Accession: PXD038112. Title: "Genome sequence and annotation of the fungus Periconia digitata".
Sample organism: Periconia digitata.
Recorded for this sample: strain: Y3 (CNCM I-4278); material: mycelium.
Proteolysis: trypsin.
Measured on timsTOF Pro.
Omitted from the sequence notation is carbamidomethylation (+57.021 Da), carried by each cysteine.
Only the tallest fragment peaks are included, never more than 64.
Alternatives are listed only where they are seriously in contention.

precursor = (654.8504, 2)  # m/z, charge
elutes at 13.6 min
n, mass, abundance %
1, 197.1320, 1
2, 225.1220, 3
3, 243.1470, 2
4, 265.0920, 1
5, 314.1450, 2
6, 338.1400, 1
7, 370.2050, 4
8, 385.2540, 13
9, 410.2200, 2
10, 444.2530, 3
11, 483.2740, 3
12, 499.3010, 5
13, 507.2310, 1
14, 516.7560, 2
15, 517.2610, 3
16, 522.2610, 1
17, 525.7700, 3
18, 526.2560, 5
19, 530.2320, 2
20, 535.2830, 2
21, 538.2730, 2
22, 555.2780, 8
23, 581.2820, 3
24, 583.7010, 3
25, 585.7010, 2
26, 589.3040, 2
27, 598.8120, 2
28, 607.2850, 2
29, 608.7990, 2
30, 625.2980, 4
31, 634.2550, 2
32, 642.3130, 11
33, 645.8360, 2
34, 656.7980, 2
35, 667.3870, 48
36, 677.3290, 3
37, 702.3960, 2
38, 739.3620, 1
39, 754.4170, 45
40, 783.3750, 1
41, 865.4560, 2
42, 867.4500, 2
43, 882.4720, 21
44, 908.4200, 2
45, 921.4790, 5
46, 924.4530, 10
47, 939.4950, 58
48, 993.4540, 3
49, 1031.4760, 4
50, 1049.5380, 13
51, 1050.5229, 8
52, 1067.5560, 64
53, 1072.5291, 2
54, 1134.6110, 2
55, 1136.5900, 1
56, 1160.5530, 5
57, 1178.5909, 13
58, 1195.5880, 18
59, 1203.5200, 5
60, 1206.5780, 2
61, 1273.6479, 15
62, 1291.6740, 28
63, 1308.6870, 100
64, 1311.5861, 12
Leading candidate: LQQGQSPANPLR 99%
Calculated monoisotopic mass: 1307.6946 Da; Error: -6.4 ppm; Matched intensity: 74%; Bonds covered: 9 of 11; From protein: Uncharacterized protein (PDIGIT_LOCUS988, A0A9W4U219); Residues: 427-438; Observed mass: 1307.686 Da
Identified fragments:
b2-NH3 225.1220
internal-QQG 314.1450
b3 370.2050
y3 385.2540
y4 499.3010
y10-NH3++ 525.7700
b5 555.2780
y11-H2O++ 589.3040
b6-NH3 625.2980
b6 642.3130
y6 667.3870
b7 739.3620
y7 754.4170
y8-NH3 865.4560
y8 882.4720
y9-H2O 921.4790
b9 924.4530
y9 939.4950
y10-H2O 1049.5380
y10-NH3 1050.5229
y10 1067.5560
b11 1134.6110
y11-NH3 1178.5909
precursor 1308.6870